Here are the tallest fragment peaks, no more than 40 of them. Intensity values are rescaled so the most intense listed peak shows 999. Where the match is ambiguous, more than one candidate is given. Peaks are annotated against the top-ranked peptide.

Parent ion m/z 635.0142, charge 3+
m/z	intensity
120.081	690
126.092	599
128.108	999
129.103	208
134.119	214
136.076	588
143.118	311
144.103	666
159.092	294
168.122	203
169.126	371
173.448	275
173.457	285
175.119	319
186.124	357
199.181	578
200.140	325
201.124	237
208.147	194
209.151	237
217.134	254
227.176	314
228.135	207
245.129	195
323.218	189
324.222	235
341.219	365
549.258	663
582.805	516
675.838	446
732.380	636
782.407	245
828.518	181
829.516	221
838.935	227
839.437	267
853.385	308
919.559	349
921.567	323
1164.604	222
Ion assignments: 175.119 = y1, 199.181 = a2, 227.176 = b2, 341.219 = b3, 582.805 = y10²⁺, 675.838 = y12²⁺, 732.380 = y13²⁺, 838.935 = y15²⁺, 839.437 = y7, 1164.604 = y10
Peptide: LLNVIGEPIDHLADLDR [probable, 90%]
Elemental formula: C84H139N23O27
Monoisotopic mass: 1902.0211 Da
Explained intensity: 27%

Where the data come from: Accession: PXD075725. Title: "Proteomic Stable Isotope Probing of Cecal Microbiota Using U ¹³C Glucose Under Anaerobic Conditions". Sample conditions: organism: mouse cecal microbiota; treatment: 100% U-13C glucose labelling; medium: deoxygenated M9 medium with 0.3 g/L sodium thioglycolate; setting: anaerobic incubation. Protein cleavage by trypsin. The fragmentation method was HCD, and the measurements were made on Orbitrap Fusion Lumos.